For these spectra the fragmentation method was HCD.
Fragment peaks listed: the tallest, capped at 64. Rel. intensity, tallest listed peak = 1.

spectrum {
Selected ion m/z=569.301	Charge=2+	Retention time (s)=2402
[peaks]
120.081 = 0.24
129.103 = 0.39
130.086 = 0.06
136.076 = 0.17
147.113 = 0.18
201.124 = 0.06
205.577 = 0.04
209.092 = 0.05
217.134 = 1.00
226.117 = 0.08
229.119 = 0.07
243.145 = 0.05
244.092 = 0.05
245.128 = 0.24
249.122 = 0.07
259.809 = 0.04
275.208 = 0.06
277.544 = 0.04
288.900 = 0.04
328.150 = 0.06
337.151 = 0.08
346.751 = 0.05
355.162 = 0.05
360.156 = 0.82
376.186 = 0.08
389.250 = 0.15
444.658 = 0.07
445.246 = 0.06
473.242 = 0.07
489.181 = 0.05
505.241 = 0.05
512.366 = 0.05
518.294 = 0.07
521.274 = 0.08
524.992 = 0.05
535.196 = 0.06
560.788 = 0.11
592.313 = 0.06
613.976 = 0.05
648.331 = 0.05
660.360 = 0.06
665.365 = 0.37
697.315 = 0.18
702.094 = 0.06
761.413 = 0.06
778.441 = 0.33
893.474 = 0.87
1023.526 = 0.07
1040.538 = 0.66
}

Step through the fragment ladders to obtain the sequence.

From precursor m/z 569.301 and charge 2+, the neutral mass comes to 1136.587 Da.

We read the y series from the C-terminus, starting from water plus a proton (19.018):
y1 147.113: +128.095 = K
y2 275.208: +128.095 = K
y3 389.250: +114.042 = N
y4 518.294: +129.044 = E
y5 665.365: +147.071 = F
y6 778.441: +113.076 = L/I
y7 893.474: +115.033 = D
y8 1040.538: +147.064 = F
From: last y ion; to: whole peptide (MH+); difference: 97.06 = P

b ions: N-terminus first, starting mass one proton (1.007):
b2 245.128: +244.121 = a gap, perhaps F + P, or L/I + M
b3 360.156: +115.028 = D
b4 473.242: +113.086 = L/I

PFDLFENKK matches; calculated mass 1136.587 Da. The mass differences alone cannot distinguish L from I.

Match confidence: very strong
Identified fragments:
imm F: 120.081
y1-H2O: 129.103
y1-NH3: 130.086
y1: 147.113
internal-DL-CO: 201.124
a2: 217.134
internal-DL: 229.119
internal-NK: 243.145
internal-EN: 244.092
b2: 245.128
y2: 275.208
b3: 360.156
internal-FDL: 376.186
y3: 389.250
a4: 445.246
b4: 473.242
y4: 518.294
precursor-NH3^2: 560.788
y5-NH3: 648.331
y5: 665.365
y6-NH3: 761.413
y6: 778.441
y7: 893.474
y8: 1040.538